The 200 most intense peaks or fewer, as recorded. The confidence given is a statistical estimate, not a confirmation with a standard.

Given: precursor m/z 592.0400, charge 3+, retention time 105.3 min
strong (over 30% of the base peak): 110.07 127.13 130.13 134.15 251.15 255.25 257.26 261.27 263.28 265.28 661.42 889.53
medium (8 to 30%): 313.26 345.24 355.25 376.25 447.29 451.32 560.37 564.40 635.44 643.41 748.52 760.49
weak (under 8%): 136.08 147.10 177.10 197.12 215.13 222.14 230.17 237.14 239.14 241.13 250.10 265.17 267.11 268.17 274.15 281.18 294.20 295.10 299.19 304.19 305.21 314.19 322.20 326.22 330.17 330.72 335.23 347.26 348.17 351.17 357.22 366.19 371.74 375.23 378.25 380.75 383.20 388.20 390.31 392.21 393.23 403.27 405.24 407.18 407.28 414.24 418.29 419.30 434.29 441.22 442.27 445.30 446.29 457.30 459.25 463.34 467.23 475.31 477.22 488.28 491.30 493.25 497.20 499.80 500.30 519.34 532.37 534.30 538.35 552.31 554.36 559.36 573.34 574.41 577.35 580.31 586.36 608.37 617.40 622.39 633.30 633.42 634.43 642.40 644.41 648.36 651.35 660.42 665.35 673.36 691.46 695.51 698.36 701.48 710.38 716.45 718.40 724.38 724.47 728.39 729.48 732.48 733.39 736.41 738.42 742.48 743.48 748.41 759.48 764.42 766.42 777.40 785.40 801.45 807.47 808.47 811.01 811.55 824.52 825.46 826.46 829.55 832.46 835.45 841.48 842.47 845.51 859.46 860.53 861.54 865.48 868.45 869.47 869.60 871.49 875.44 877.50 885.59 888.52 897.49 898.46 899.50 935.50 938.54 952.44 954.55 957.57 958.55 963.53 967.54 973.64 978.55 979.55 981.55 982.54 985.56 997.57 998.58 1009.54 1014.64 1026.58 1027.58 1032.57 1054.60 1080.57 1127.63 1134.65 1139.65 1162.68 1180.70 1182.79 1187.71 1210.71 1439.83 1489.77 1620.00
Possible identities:
1. (tmtpro)-AAITVEHLAIK(tmtpro): 0.99
PTMs: a TMTpro tag on the N-terminus and a TMTpro tag on K11
Monoisotopic mass: 1773.1010 Da
Precursor mass error: -1.6 ppm
Matched intensity: 43%
Bond coverage: 10 of 10
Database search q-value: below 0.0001
Measured neutral mass: 1773.098 Da
Ion assignments: immonium H at 110.07 | reporter ion at 127.13 | reporter ion at 130.13 | reporter ion at 134.15 | intact tag at 305.21 | b1 at 376.25 | a2 at 419.30 | b2 at 447.29 | y1 at 451.32 | a3 at 532.37 | b3 at 560.37 | y2 at 564.40 | prec-NH3³⁺ at 586.36 | y3 at 635.44 | b4-H2O at 643.41 | b4-H2O+i at 644.41 | b4 at 661.42 | b5-H2O at 742.48 | b5-H2O+i at 743.48 | y4 at 748.52 | b5 at 760.49 | a6 at 861.54 | y5 at 885.59 | b6 at 889.53 | b7 at 1026.58 | b7+i at 1027.58 | b9 at 1210.71

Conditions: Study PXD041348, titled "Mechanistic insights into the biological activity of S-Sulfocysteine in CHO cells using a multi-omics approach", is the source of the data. The sample was sourced from Cricetulus griseus. Sample details: run type: fraction series; strain: CHO-K1 GS; material: cells; extract: tryptic peptides, high pH reversed-phase fraction; fraction: fraction 3. The proteins were cleaved with trypsin. Instrument | timsTOF Pro.